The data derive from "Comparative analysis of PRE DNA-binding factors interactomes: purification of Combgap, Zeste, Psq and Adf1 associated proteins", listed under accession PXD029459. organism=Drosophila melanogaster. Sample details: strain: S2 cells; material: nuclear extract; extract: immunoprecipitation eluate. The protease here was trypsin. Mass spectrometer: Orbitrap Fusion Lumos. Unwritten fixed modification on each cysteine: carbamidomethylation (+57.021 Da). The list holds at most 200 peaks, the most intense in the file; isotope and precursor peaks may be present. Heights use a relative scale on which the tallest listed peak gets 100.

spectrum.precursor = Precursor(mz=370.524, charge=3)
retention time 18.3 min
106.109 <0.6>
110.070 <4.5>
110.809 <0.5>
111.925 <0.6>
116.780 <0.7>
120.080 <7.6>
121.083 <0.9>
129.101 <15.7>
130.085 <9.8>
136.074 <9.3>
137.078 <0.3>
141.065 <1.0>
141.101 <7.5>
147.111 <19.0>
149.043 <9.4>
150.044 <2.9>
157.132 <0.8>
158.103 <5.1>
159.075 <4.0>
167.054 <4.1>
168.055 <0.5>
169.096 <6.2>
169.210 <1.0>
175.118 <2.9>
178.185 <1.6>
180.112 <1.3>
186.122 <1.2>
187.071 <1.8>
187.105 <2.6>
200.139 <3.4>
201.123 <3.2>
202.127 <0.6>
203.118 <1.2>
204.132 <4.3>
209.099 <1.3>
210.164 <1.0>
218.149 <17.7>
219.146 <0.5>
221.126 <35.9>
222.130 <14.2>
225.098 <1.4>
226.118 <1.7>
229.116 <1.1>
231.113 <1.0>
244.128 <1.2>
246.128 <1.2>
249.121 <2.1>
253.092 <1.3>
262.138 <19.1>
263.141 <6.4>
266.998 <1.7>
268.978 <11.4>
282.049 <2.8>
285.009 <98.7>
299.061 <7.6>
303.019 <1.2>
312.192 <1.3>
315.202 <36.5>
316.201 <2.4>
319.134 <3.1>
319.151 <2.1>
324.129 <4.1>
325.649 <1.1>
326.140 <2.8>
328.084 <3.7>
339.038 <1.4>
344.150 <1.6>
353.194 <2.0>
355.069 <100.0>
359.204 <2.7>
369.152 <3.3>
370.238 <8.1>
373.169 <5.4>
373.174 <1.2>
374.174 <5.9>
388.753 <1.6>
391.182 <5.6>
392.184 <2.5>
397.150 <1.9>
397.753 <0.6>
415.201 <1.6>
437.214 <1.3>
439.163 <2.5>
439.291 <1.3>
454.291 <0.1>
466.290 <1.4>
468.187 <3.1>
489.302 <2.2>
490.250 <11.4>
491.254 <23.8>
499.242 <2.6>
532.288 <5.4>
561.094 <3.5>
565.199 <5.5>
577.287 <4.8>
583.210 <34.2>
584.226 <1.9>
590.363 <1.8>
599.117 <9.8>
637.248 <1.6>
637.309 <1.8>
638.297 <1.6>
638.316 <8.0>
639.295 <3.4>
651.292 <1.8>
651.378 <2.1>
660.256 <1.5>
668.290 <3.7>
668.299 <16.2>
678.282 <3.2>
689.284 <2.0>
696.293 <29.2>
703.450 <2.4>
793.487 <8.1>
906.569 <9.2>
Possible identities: {"GSDHADLVPAK": "almost certain, 99%"}
Molecular formula: C47H76N14O17 | Monoisotopic mass: 1108.5513 Da | Cleavages seen: 7 of 10 | Neutral mass: 1108.550 Da
Interpreted peaks: imm H = 110.070, y1-18 = 129.101, y1-17 = 130.085, y1 = 147.111, y3^2 = 158.103, y2-18 = 200.139, y2-17 = 201.123, y2-17 isotope = 202.127, y2 = 218.149, y3 = 315.202, internal DHA = 324.129, a4 = 369.152, b4 = 397.150, internal HADL = 437.214, b5 = 468.187, b6-18 = 565.199, b6 = 583.210, a7 = 668.299, b7-18 = 678.282, b7 = 696.293